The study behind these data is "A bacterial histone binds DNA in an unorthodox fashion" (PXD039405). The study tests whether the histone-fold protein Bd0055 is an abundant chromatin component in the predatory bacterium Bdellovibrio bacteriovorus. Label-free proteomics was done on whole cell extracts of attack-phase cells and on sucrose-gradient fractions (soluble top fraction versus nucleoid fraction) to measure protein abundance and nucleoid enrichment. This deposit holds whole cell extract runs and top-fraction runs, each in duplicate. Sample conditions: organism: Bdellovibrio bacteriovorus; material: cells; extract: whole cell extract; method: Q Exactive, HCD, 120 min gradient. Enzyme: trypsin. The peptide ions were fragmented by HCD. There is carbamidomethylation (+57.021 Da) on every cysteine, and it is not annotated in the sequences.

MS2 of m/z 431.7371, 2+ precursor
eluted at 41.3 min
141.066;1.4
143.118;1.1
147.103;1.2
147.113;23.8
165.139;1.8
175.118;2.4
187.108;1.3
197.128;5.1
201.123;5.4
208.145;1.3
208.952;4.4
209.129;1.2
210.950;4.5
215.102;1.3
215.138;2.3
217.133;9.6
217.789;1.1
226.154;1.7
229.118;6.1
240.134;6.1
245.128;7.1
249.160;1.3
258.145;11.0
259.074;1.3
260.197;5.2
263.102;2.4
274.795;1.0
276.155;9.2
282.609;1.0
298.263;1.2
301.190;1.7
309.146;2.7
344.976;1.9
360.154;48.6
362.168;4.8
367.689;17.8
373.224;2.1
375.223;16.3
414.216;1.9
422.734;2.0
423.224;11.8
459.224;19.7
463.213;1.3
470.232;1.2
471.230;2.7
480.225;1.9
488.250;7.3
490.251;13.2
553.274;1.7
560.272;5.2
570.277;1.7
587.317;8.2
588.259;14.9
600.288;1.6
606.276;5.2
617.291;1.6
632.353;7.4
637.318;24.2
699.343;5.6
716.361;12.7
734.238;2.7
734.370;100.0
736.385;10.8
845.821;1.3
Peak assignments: 147.113 y1, 276.155 y2, 375.223 y3, 490.251 y4, 637.318 y5, 734.370 y6, 367.689 y6++, 226.154 b2, 373.224 b3, 488.250 b4, 587.317 b5, 716.361 b6, 258.145 y2-H2O, 208.145 b2-H2O, 209.129 b2-NH3, 422.734 precursor-H2O++, 423.224 precursor-NH3++, 187.108 int DV-CO, 201.123 int VE-CO, 215.102 int DV, 217.133 int PF-CO, 229.118 int VE, 245.128 int PF, 263.102 int FD, 360.154 int PFD, 362.168 int FDV, 459.224 int PFDV
First choice: KPFDVEK
Confidence: almost certain
Modified residues: none
Molecular formula: C40H63N9O12
Explained intensity: 76%
Bond coverage: 6 of 6
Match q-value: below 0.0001
Order not fixed by the main ion series: none